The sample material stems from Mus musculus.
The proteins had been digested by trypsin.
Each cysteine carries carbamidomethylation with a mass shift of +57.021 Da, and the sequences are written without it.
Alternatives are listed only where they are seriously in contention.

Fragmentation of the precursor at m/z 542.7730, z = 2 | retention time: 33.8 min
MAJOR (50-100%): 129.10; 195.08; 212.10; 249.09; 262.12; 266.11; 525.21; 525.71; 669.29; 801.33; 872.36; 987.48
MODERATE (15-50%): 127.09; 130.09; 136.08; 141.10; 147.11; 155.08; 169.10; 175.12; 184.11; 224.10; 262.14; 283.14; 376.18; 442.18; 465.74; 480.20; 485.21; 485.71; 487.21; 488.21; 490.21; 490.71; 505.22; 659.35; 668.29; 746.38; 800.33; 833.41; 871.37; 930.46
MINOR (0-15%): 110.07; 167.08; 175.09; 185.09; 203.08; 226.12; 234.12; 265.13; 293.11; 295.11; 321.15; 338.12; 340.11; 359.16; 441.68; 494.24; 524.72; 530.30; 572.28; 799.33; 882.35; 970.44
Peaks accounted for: y1 +R at 175.12, y4 +QLN at 530.30, y5 +E at 659.35, y6 +S at 746.38, y7 +S at 833.41, y8 +P at 930.46, y8++ at 465.74, y9 +G at 987.48, y9++ at 494.24, b2 +PG at 155.08, b3-H2O at 234.12, b4-H2O at 321.15, a2 at 127.09
Suggested sequence: PGPSSEQLNR, probability 0.99
Modified residues: none
Molecular formula: C44H73N15O17
Calculated mass: 1083.5309 Da
Intensity explained: 19%
Bonds covered: 7 of 9
Precursor neutral mass: 1083.531 Da
Order not shown by the fragments: Q7-N9